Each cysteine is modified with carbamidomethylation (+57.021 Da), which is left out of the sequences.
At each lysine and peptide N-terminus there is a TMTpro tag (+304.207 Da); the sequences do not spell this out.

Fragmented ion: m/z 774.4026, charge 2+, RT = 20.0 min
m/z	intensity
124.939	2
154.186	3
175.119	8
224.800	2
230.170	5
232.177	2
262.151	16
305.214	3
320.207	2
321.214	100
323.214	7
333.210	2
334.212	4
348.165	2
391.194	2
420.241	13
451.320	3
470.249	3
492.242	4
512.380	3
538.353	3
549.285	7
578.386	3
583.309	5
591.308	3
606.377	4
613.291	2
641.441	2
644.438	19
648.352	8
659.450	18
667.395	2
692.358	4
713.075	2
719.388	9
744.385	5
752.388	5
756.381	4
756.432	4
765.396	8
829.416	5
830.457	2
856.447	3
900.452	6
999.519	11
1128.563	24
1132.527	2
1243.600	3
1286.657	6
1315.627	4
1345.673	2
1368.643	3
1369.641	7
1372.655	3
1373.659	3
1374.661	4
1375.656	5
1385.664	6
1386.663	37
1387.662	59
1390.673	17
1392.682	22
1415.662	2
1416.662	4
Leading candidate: DEVAHTVTESR (confidence 99%)
Modified residues: only the fixed ones
Theoretical neutral mass: 1546.7912 Da
Mass error: -0.4 ppm
Backbone bonds with an ion: 10 of 10
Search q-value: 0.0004
Protein: RAC-beta serine/threonine-protein kinase (Akt2, Q60823)
Protein's organism: Mus musculus
Assigned peaks:
175.119,y1
262.151,y2
305.214,intact tag
391.194,y3
420.241,b1
470.249,b6-H2O^2+
492.242,y4
549.285,b2
591.308,y5
648.352,b3
692.358,y6
719.388,b4
765.396,precursor-H2O^2+
829.416,y7
856.447,b5
900.452,y8
999.519,y9
1128.563,y10
1286.657,b9

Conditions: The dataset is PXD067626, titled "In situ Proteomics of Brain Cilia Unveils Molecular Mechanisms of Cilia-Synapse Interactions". Sample species: Mus musculus. Recorded for this sample: extract: streptavidin-enriched biotinylated proteins; fraction: fraction 1. Protein cleavage by trypsin. The experiment used HCD for fragmentation.